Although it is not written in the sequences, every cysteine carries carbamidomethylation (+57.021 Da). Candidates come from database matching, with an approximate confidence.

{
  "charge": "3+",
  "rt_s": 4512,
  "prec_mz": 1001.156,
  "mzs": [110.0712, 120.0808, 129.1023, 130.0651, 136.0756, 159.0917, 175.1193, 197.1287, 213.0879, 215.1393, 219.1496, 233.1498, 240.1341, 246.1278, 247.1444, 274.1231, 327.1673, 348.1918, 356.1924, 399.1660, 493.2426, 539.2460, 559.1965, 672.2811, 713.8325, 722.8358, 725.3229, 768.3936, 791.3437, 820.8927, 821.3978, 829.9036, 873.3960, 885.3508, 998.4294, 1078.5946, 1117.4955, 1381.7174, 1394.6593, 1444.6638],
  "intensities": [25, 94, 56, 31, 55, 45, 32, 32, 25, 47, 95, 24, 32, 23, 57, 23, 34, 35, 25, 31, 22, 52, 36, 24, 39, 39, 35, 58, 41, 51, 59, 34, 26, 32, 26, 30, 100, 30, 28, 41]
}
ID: FVTYKEPFTDSEITLIPAASPDWCLT 90%
Modifications: only the fixed ones
Elemental formula: C139H205N29O43S
Theoretical neutral mass: 3000.4467 Da
Peptide ends: one end was not made by the enzyme
Residues the ladder does not order: F1-V2, Y4-E6, P7-E12, I13-T14, P17-S20, P21-C24, L25-T26
Marked peaks:
- immonium F, 120.0808
- immonium Y, 136.0756
- immonium W, 159.0917
- internal PD, 213.0879
- y2-H2O, 215.1393
- a2, 219.1496
- y2, 233.1498
- internal PAA, 240.1341
- internal CL-CO, 246.1278
- b2, 247.1444
- internal CL, 274.1231
- internal PAAS, 327.1673
- b3, 348.1918
- internal PDW, 399.1660
- b4-H2O, 493.2426
- internal PAASPD, 539.2460
- internal PDWC, 559.1965
- internal PDWCL, 672.2811
- b12-H2O^2, 713.8325
- b12^2, 722.8358
- b6, 768.3936
- y6, 791.3437
- b14-H2O^2, 820.8927
- b14-H2O^2 isotope, 821.3978
- b14^2, 829.9036
- y10, 1117.4955
- b12, 1444.6638

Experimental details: The protein sample was treated with trypsin for digestion. Instrument: Orbitrap Exploris 480; fragmentation: HCD.